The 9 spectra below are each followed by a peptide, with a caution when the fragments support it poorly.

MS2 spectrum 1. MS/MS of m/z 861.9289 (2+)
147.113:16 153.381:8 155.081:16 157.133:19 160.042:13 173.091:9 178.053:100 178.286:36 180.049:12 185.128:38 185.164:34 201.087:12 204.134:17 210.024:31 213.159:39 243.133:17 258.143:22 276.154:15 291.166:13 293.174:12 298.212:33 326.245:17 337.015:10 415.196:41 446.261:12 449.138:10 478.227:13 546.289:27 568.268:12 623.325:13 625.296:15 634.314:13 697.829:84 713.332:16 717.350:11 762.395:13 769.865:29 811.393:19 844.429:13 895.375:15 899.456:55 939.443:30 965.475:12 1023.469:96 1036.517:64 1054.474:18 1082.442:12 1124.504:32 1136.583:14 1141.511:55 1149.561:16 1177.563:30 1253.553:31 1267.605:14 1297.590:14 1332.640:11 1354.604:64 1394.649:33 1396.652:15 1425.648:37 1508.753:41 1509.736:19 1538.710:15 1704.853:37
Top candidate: ALLATETPEASAPGTSGK with a sodium ion in place of a proton (+21.982 Da) (unlocalised)
Probability: 0.90
Lower-ranked matches: nothing close
Ion assignments:
ion	m/z
y1	147.113
y2	204.134
y3	291.166
y6	546.289
y11	1023.469
y12	1124.504
y13	1253.553
y14	1354.604
y15	1425.648
y15++	713.332
y16	1538.710
y16++	769.865
b2	185.128
b3	298.212
b12	1177.563
a2	157.133

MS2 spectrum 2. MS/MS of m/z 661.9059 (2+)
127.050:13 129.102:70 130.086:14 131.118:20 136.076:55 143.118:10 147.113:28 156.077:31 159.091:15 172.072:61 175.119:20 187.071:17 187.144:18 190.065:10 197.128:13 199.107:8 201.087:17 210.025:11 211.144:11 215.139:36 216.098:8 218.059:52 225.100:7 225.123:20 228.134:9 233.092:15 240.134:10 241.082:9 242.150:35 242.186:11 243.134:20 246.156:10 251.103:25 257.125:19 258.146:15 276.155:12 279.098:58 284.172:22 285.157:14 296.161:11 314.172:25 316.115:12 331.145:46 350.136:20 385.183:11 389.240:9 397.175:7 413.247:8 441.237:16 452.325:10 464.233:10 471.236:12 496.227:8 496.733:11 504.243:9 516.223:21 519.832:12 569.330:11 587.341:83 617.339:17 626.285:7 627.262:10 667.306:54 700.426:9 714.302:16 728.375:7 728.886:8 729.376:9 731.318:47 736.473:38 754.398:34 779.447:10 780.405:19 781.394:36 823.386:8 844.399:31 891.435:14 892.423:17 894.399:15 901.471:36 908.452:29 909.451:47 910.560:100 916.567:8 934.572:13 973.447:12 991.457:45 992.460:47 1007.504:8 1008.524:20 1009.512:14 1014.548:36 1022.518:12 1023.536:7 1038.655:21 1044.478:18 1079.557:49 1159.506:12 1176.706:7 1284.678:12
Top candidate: [Carbamidomethyl]-GGLKPLIPTLEK
Probability: 0.70
Lower-ranked matches: none of these (0.30)
Ion assignments:
ion	m/z
y1	147.113
y2	276.155
y3	389.240
y5	587.341
y6	700.426
y8	910.560
y9	1038.655
y9++	519.832
b2	172.072
b3	285.157
b4	413.247
b7	736.473
b9	934.572
b11	1176.706
y1-H2O	129.102
y1-NH3	130.086
y2-H2O	258.146
y5-H2O	569.330
b9-H2O	916.567
internal-PTLE	441.237
internal-LKPL	452.325

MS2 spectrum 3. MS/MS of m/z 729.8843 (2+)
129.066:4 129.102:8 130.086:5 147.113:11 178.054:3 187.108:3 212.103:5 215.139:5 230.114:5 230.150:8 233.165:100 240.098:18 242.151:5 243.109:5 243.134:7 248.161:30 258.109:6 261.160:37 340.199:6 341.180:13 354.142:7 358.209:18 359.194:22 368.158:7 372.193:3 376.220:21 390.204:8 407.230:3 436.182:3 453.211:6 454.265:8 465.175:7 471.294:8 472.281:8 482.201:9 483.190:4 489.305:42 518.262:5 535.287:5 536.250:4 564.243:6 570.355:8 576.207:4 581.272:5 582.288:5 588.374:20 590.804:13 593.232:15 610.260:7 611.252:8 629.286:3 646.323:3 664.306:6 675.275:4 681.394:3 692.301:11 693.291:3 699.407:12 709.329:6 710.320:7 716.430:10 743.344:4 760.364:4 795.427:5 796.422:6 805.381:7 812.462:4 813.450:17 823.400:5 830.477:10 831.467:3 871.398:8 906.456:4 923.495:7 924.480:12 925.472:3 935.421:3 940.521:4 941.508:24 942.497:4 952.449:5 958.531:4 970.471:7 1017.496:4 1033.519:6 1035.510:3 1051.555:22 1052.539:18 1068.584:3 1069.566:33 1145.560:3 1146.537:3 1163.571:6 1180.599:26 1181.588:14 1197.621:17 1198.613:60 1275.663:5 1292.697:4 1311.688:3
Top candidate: FLEQQNQ[Ammonia-loss]VLQTK
Probability: 0.50
Lower-ranked matches: FLEQQN[Ammonia-loss]QVLQTK (0.25); none of these (0.25)
The doubt is over which residue is modified.
Ion assignments (best match):
ion	m/z
y1	147.113
y2	248.161
y3	376.220
y4	489.305
y5	588.374
y6	699.407
y7	813.450
y7++	407.230
y8	941.508
y9	1069.566
y9++	535.287
y10	1198.613
y11	1311.688
b2	261.160
b3	390.204
b4	518.262
b5	646.323
b6	760.364
b7	871.398
b8	970.471
y1-H2O	129.102
y1-NH3	130.086
y2-H2O	230.150
y3-H2O	358.209
y3-NH3	359.194
y4-H2O	471.294
y4-NH3	472.281
y6-H2O	681.394
y7-NH3	796.422
y8-H2O	923.495
y8-NH3	924.480
y9-H2O	1051.555
y9-NH3	1052.539
y10-H2O	1180.599
y10-NH3	1181.588
y10-H2O++	590.804
b3-H2O	372.193
b6-NH3	743.344
b8-H2O	952.449
a2	233.165
internal-QT-H2O	212.103
internal-LE-CO	215.139
internal-QT	230.114
internal-EQ-H2O	240.098
internal-LQ	242.151
internal-QN	243.109
internal-LE	243.134
internal-EQ	258.109
internal-QNQ[Ammonia-loss]	354.142
internal-QNQ[Ammonia-loss]V	453.211
internal-QQNQ[Ammonia-loss]	482.201

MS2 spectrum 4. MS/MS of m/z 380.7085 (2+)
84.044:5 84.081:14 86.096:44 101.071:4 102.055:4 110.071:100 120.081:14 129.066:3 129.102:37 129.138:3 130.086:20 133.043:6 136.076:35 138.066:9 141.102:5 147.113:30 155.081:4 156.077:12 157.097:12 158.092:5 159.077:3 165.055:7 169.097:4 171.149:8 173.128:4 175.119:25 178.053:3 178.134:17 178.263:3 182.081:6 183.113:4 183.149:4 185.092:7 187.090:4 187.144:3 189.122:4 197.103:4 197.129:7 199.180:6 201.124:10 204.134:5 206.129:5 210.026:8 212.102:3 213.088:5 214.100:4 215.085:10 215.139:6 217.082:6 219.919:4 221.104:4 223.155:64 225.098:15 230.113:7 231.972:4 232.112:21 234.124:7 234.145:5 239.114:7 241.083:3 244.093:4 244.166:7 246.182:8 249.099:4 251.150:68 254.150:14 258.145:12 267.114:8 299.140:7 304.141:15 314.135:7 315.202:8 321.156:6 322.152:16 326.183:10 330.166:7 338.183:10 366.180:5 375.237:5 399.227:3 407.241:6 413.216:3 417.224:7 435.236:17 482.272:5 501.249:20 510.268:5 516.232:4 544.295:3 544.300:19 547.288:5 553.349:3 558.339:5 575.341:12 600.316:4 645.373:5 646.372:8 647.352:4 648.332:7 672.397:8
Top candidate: none found

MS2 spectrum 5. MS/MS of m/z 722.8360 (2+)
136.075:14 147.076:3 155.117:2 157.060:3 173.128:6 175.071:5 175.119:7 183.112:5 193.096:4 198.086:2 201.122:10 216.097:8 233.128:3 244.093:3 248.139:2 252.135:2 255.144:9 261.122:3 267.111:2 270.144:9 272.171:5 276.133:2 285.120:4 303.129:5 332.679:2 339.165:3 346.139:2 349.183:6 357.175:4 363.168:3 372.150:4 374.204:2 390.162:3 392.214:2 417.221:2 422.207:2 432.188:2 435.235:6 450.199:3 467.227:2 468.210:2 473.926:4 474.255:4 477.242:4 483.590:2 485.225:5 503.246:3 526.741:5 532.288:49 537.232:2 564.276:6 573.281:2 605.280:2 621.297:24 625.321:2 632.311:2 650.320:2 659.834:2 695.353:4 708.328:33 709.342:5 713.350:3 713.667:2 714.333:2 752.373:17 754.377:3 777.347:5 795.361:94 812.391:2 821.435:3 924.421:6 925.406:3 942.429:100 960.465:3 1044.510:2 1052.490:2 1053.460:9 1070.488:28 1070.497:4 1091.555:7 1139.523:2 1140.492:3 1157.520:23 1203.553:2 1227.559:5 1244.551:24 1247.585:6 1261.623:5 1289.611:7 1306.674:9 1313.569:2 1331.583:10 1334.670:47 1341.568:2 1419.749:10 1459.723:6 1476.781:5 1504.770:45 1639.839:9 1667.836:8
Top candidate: LSSSQFSSGSQSSR
Probability: 0.99
Lower-ranked matches: nothing close
Modified residues: none; Calculated mass: 1443.6590 Da; Cleavages seen: 12 of 13; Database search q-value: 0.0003; Cleavage: one end was not made by the enzyme
Ion assignments:
ion	m/z
y1	175.119
y3	349.183
y4	477.242
y5	564.276
y6	621.297
y7	708.328
y8	795.361
y9	942.429
y10	1070.488
y11	1157.520
y12	1244.551
y13	1331.583
b2	201.122
b5	503.246
b6	650.320
y8-H2O	777.347
y9-H2O	924.421
y9-NH3	925.406
y10-NH3	1053.460
y10-H2O++	526.741
y11-NH3	1140.492
y13-H2O	1313.569
b2-H2O	183.112
b3-H2O	270.144
b4-H2O	357.175
b6-H2O	632.311
a2	173.128
internal-SS-CO	147.076
internal-SS-H2O	157.060
internal-SS	175.071
internal-SQ-H2O	198.086
internal-SQ	216.097
internal-QF-CO	248.139
internal-QF	276.133
internal-SSQ-H2O	285.120
internal-SSQ	303.129
internal-SQF	363.168
internal-SSSQ	390.162
internal-SSQF	450.199

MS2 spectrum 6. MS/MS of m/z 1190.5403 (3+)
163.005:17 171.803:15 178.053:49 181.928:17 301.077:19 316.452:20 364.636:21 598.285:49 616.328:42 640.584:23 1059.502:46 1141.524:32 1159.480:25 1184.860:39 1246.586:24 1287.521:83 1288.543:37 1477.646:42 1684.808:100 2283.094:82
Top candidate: AGAEEEEEKGEGAPGEEGKPDVQSVGEQEPTEAAK at M+1
Probability: 0.60
Lower-ranked matches: none of these (0.40)
Ion assignments:
ion	m/z
y6	616.328
y10	1059.502
y16	1684.808
y22++	1141.524
b11	1159.480
b13	1287.521
internal-PGEEGK	598.285

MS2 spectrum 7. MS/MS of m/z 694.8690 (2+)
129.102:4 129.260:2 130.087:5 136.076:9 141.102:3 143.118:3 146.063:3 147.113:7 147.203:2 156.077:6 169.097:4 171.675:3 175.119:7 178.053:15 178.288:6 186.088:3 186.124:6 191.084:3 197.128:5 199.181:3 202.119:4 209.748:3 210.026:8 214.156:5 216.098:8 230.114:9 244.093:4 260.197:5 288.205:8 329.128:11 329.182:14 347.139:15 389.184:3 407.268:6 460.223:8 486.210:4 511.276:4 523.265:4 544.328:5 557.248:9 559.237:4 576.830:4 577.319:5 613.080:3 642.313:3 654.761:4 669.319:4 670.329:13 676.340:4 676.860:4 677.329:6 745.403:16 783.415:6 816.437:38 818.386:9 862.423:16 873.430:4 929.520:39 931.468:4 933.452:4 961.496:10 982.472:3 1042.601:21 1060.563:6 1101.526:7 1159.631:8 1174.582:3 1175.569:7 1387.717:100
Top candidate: MSQLLASNHFLK
Probability: 0.99
Lower-ranked matches: nothing close
Modified residues: none; Calculated mass: 1387.7282 Da; Cleavages seen: 8 of 11; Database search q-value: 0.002; Cleavage: one end was not made by the enzyme
Ion assignments:
ion	m/z
y1	147.113
y2	260.197
y3	407.268
y4	544.328
y6	745.403
y7	816.437
y8	929.520
y9	1042.601
b3	347.139
b4	460.223
b9	982.472
y1-H2O	129.102
y1-NH3	130.087
y10-H2O++	576.830
y10-NH3++	577.319
b3-H2O	329.128
a2	191.084
internal-SQL	329.182
internal-SNHF	486.210

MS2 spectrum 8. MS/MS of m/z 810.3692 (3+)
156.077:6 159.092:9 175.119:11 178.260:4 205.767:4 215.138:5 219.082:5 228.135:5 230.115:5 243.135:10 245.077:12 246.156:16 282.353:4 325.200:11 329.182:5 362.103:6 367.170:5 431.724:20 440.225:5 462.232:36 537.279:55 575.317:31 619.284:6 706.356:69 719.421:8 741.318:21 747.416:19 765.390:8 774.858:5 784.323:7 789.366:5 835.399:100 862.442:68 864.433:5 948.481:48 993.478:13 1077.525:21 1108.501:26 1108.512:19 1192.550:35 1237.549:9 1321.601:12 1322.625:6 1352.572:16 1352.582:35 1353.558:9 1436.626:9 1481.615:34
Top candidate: PARPDPIDMDEDELEMLSEAR
Probability: 0.99
Lower-ranked matches: nothing close
Modified residues: none; Calculated mass: 2428.0886 Da; Cleavages seen: 15 of 20; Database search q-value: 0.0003
Ion assignments:
ion	m/z
y1	175.119
y2	246.156
y4	462.232
y5	575.317
y6	706.356
y7	835.399
y8	948.481
y9	1077.525
y10	1192.550
y11	1321.601
y12	1436.626
b3	325.200
b5	537.279
b7	747.416
b8	862.442
b8++	431.724
b9	993.478
b10	1108.512
b11	1237.549
b11++	619.284
b12	1352.582
b13	1481.615
b13++	741.318
a7	719.421
internal-EL-CO	215.138
internal-EL	243.135
internal-DE	245.077
internal-DMD	362.103
internal-ARPD	440.225

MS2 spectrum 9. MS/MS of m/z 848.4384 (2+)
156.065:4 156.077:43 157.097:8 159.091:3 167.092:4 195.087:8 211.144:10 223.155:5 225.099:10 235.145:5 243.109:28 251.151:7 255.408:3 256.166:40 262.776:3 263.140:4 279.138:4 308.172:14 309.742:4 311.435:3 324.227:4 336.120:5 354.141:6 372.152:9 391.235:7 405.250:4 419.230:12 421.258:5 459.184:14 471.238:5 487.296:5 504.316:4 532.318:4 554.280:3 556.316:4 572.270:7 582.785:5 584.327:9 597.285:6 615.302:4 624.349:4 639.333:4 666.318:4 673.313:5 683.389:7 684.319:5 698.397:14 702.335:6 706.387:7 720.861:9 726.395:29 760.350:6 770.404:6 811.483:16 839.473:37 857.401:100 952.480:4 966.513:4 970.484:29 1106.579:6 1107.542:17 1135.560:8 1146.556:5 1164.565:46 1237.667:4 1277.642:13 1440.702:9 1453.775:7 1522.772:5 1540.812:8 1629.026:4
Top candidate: GVVYLGHLPSTLSESH
Probability: 0.99
Lower-ranked matches: nothing close
Modified residues: none; Calculated mass: 1694.8628 Da; Cleavages seen: 14 of 15; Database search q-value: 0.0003; Cleavage: one end was not made by the enzyme
Ion assignments:
ion	m/z
y1	156.077
y2	243.109
y3	372.152
y4	459.184
y5	572.270
y6	673.313
y7	760.350
y8	857.401
y9	970.484
y10	1107.542
y10++	554.280
y11	1164.565
y11++	582.785
y12	1277.642
y12++	639.333
y13	1440.702
y13++	720.861
y14++	770.404
b2	157.097
b3	256.166
b4	419.230
b5	532.318
b7	726.395
b8	839.473
b14	1453.775
b15	1540.812
y2-H2O	225.099
y3-H2O	354.141
y9-H2O	952.480
y11-H2O	1146.556
b15-H2O	1522.772
a4	391.235
a5	504.316
a7	698.397
a8	811.483
internal-GH-CO	167.092
internal-GH	195.087
internal-LP	211.144
internal-HL-CO	223.155
internal-VY-CO	235.145
internal-HL	251.151
internal-VY	263.140
internal-LGH	308.172
internal-LGHL	421.258
internal-YLGH	471.238
internal-PSTLSE	615.302

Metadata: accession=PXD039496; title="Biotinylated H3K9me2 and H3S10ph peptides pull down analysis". Sample organism: Mus musculus. Digestion of the proteins employed trypsin. The measurements were made on Orbitrap Fusion Lumos. The software merged each recognised isotope cluster into one peak at charge 1.